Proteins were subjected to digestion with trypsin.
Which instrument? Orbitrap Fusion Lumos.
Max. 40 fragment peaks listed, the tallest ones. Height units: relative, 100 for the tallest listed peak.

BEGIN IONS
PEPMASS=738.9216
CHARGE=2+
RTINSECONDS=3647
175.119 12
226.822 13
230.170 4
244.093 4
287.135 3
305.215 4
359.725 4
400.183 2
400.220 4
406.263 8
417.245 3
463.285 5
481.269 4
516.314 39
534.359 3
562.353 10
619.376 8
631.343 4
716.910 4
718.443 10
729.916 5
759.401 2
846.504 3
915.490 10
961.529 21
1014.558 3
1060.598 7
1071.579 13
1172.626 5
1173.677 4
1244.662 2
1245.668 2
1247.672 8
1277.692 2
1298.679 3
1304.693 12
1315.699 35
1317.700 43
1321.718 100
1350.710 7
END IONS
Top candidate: [TMTpro]-TGVGVQDVLER (high)
PTMs: a TMTpro tag on the N-terminus
Elemental formula: C57[13C]7H110N16[15N]2O21
Precursor error: +1.2 ppm
Peak annotations: {"175.119": "y1+", "244.093": "int. QD", "287.135": "y2-NH3+", "305.215": "tag ion", "400.183": "int. GVQD", "400.220": "y3-NH3+", "406.263": "b1+", "417.245": "y3+", "463.285": "b2+", "516.314": "y4+", "534.359": "a3+", "562.353": "b3+", "619.376": "b4+", "631.343": "y5+", "718.443": "b5+", "729.916": "p-H2O++", "759.401": "y6+", "846.504": "b6+", "915.490": "y8+", "961.529": "b7+", "1014.558": "y9+", "1060.598": "b8+", "1071.579": "y10+", "1173.677": "b9+"}